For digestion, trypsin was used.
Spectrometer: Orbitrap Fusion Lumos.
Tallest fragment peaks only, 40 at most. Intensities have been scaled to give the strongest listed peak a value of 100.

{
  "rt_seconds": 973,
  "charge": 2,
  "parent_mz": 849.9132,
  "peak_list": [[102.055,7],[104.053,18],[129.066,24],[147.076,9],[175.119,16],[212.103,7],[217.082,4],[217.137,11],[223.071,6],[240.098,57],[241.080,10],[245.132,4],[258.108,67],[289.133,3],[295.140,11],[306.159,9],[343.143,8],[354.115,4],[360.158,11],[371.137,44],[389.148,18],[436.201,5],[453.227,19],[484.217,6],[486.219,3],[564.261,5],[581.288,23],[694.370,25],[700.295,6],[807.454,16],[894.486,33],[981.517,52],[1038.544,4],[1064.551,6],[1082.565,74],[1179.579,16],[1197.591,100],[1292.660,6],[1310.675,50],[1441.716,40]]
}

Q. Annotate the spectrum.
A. 175.119 [y1], 306.159 [y2], 453.227 [y3], 581.288 [y4], 694.370 [y5], 807.454 [y6], 894.486 [y7], 981.517 [y8], 1082.565 [y9], 1197.591 [y10], 1310.675 [y11], 1441.716 [y12], 258.108 [b2], 389.148 [b3], 289.133 [y2-NH3], 436.201 [y3-NH3], 564.261 [y4-NH3], 1064.551 [y9-H2O], 1179.579 [y10-H2O], 1292.660 [y11-H2O], 240.098 [b2-H2O], 241.080 [b2-NH3], 371.137 [b3-H2O], 484.217 [b4-H2O], 700.295 [b6-H2O], 102.055 [a1], 217.082 [internal DT], 217.137 [internal ML-CO], 245.132 [internal ML], 360.158 [internal MLD], 104.053 [Imm-M]

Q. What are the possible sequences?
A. EQMLDTSSLLQFMR [99%]

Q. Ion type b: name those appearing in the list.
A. b2 and b3.